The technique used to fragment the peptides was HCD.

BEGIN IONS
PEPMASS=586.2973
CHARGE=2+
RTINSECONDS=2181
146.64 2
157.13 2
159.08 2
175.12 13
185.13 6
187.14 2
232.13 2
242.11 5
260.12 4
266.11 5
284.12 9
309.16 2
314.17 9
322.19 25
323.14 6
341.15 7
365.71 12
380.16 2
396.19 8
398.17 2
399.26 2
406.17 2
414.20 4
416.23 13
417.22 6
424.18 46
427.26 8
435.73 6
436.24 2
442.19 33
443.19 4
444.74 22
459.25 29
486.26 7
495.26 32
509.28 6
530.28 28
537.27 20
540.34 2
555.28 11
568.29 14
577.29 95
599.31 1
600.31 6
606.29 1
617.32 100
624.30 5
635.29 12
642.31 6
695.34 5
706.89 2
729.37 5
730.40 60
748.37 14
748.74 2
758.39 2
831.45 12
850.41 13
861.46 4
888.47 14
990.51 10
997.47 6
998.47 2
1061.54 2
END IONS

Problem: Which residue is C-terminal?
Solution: Arginine, symbol R.

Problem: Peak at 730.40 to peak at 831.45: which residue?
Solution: Observed difference: 101.05. Matching residue: threonine (T). Residue mass: 101.05.

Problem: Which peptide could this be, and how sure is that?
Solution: (pyro)-QATGTLSAHFR 99%

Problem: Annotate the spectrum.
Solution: int TG 159.08, y1 175.12, int TGT-H2O 242.11, int TGT 260.12, b3-H2O 266.11, b3 284.12, y5++ 309.16, y2 322.19, b4-H2O 323.14, b4 341.15, y6++ 365.71, a5 414.20, y7++ 416.23, b5-H2O 424.18, y8-H2O++ 435.73, b5 442.19, y8++ 444.74, y3 459.25, y9-H2O++ 486.26, y9++ 495.26, y4 530.28, b6-H2O 537.27, b6 555.28, p-H2O++ 577.29, y5-H2O 599.31, y5 617.32, b7-H2O 624.30, b7 642.31, b8-H2O 695.34, y6 730.40, y7 831.45, b9 850.41, y8 888.47, b10 997.47